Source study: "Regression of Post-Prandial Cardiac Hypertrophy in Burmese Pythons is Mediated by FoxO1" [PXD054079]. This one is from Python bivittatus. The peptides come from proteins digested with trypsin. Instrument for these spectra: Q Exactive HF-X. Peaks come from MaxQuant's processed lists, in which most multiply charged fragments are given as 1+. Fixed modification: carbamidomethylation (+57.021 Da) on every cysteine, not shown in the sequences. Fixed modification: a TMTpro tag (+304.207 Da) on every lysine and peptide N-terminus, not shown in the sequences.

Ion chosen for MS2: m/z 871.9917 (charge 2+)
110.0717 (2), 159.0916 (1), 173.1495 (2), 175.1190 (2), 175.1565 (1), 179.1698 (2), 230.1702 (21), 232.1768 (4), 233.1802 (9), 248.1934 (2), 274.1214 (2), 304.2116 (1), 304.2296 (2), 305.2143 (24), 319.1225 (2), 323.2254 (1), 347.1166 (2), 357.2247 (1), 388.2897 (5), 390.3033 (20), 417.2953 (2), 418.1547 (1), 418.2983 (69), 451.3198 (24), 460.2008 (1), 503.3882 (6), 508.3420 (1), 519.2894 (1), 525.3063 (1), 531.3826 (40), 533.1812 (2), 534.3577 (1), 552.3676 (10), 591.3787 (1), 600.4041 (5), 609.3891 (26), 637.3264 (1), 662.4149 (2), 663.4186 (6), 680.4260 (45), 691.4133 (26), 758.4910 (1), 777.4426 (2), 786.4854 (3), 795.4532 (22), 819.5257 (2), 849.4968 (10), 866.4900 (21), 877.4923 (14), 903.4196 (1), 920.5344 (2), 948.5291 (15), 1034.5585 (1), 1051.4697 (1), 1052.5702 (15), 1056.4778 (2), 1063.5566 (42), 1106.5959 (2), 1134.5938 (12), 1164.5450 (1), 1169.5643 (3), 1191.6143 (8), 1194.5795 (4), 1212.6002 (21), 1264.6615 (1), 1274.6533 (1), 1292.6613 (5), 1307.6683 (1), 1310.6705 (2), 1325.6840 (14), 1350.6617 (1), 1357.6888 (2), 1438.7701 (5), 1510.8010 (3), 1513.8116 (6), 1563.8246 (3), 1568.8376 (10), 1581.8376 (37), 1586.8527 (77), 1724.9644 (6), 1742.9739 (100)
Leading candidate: LICWADAGTK
Confidence in the match: firm, 99%
Also possible: none
Modifications: only the fixed ones; Chemical formula: C66[13C]14H129N15[15N]4O21S; Precursor mass error: +0.4 ppm; Share of listed intensity explained: 72%; Bond coverage: 9 of 9; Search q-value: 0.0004; Source protein: Nidogen-2 (NID2, A0A9F2WB29); Species: Python bivittatus; Precursor neutral mass: 1741.969 Da; Order not shown by the fragments: none
Annotated peaks:
* 451.3198 = y1
* 552.3676 = y2
* 609.3891 = y3
* 680.4260 = y4
* 795.4532 = y5
* 866.4900 = y6
* 1052.5702 = y7
* 1212.6002 = y8
* 1325.6840 = y9
* 418.2983 = b1
* 531.3826 = b2
* 691.4133 = b3
* 877.4923 = b4
* 948.5291 = b5
* 1063.5566 = b6
* 1134.5938 = b7
* 1191.6143 = b8
* 1292.6613 = b9
* 534.3577 = y2-H2O
* 591.3787 = y3-H2O
* 662.4149 = y4-H2O
* 777.4426 = y5-H2O
* 1034.5585 = y7-H2O
* 1194.5795 = y8-H2O
* 1307.6683 = y9-H2O
* 1274.6533 = b9-H2O
* 390.3033 = a1
* 503.3882 = a2
* 663.4186 = a3
* 849.4968 = a4
* 920.5344 = a5
* 1106.5959 = a7
* 1264.6615 = a9
* 1742.9739 = prec
* 274.1214 = internal IC
* 319.1225 = internal CW-CO
* 347.1166 = internal CW
* 418.1547 = internal CWA
* 460.2008 = internal ICW
* 533.1812 = internal CWAD
* 159.0916 = immonium W
* 305.2143 = tag ion